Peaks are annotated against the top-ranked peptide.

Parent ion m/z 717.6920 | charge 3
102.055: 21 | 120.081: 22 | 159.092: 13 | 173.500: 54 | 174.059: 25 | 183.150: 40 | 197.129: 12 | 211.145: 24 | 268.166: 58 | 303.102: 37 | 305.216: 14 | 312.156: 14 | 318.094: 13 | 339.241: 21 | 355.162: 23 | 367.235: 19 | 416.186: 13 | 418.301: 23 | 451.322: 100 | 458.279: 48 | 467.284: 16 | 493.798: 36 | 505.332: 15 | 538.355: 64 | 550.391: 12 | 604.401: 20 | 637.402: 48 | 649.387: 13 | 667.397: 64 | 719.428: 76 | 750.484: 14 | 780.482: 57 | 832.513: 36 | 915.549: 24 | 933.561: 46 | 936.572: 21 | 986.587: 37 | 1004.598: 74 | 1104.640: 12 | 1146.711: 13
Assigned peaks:
- 451.322: y(1) +K(+304.21)
- 637.402: y(2) +W
- 750.484: y(3) +L
- 1104.640: y(6) +PEQ
- 174.059: b(1) +(+42.01)-M
- 303.102: b(2) +E
- 416.186: b(3) +I
- 367.235: y(3)-NH3 2+
- 318.094: int SDD
- 355.162: int PEQ
- 102.055: imm(E)
- 159.092: imm(W)
- 305.216: intact tag
Matches:
* (+42.01)-MEISDDVTNPEQLWK(+304.21), probability 0.99
Molecular formula: C88[13C]7H148N20[15N]2O32S | Calculated monoisotopic mass: 2150.0526 Da | Backbone bonds with an ion: 7 of 14 | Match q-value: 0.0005 | Protein: STEAP1 protein (Steap1, Q9CWR7) | Location: 1-15 | Residues whose order the peaks leave open: S4-N9, P10-Q12

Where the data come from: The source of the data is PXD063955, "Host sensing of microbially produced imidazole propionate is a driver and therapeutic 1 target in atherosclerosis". The sample is from Mus musculus. The digest was prepared with trypsin. Precursors were fragmented using HCD; instrument: Orbitrap Fusion.